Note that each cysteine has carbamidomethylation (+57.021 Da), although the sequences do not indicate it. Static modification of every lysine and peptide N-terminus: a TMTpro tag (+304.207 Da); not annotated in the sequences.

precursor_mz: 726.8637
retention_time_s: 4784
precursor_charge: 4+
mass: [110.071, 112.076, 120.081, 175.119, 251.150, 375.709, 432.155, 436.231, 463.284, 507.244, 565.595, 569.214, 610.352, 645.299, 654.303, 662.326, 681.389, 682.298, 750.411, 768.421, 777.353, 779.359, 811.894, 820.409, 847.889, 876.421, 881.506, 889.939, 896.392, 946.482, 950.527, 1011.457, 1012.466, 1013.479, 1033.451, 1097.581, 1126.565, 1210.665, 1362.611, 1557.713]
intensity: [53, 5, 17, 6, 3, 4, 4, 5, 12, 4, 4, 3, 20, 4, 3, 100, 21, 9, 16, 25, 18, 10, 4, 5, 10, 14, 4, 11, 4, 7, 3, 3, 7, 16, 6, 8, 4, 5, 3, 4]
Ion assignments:
y(1) +R: 175.119
y(3) +NF: 436.231
y(5) +PE: 662.326
y(6) +D: 777.353
y(7) +V: 876.421
y(8) +H: 1013.479
y(8)^2+: 507.244
y(9) +L: 1126.565
y(12) +CDR: 1557.713
y(12)^2+: 779.359
y(13)^2+ +H: 847.889
y(13)^3+: 565.595
y(16)^2+ +SEL: 1012.466
b(2) +GT: 463.284
b(3) +F: 610.352
b(4) +A: 681.389
b(5) +S: 768.421
b(6) +L: 881.506
b(8) +SE: 1097.581
b(9) +L: 1210.665
b(12)^2+ +HCD: 811.894
b(13)^2+ +R: 889.939
b(14)^2+ +L: 946.482
y(5)-17: 645.299
b(5)-18: 750.411
b(7)-18: 950.527
LH internal: 251.150
imm(H): 110.071
imm(F): 120.081
First choice: GTFASLSELHCDRLHVDPENFR
Probability correct: 0.99
Other candidates: nothing close
Modified residues: only the fixed ones | Matched intensity: 89% | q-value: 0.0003 | From protein: Beta-globin (Hbbt1, A8DUP5) | Location: 84-105 | Species: Mus musculus | Measured neutral mass: 2903.426 Da | Order taken from the database: G1-T2, S7-E8, C11-D12, P18-E19, N20-F21

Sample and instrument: Species listed for the study: Acyrthosiphon pisum and Mus musculus. The sample: material: tissue membrane protein fraction (pooled TMT mix of six tissues); tmt channels: kidney, heart, brain, liver, brown adipose tissue, white adipose tissue (2 replicates each), tissue mixture; extract: SDC-ACE enriched de-palmitoylated peptides; method: TMTpro labelling, high pH RP fractionation, Orbitrap Exploris 480, HCD; fraction: high pH fraction 05. Cleaved with trypsin. For these spectra the fragmentation method was HCD.